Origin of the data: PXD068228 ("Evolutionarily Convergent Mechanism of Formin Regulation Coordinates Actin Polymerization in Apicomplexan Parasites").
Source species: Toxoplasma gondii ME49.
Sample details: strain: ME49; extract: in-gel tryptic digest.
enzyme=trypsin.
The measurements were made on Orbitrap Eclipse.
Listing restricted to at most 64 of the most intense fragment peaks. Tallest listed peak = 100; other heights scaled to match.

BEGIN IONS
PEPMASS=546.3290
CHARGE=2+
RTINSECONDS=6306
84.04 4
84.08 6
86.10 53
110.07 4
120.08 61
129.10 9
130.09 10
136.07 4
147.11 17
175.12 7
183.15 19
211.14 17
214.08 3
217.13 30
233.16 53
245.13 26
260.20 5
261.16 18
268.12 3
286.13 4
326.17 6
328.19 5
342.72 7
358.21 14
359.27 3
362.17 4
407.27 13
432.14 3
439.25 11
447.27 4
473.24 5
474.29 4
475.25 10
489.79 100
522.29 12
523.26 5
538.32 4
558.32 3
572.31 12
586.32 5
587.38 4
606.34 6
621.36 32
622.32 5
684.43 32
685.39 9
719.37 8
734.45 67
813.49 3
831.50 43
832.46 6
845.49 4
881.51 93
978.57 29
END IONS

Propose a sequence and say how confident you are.
LPFLVDFIK - confident

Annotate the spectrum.
489.79	y8^2
881.51	y7
734.45	y6
120.08	imm F
233.16	FL-CO internal
86.10	imm L/I
621.36	y5
217.13	PF-CO internal
978.57	y8
245.13	PF internal
183.15	a2
261.16	FL internal
147.11	y1
211.14	b2
358.21	b3
407.27	y3
522.29	y4
572.31	PFLVD internal
130.09	y1-NH3
475.25	FLVD internal
129.10	y1-H2O
685.39	b6
719.37	PFLVDF internal
832.46	b7
84.08	imm K-NH3
328.19	LVD internal
260.20	y2
362.17	VDF internal

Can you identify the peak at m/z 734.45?
The ion observed at m/z 734.45 is y6. It represents the last 6 residues (LVDFIK), charge 1+.

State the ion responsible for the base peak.
The m/z 489.79 peak is y8^2, meaning the last 8 residues (PFLVDFIK), charge 2+.

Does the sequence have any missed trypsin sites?
No missed cleavages.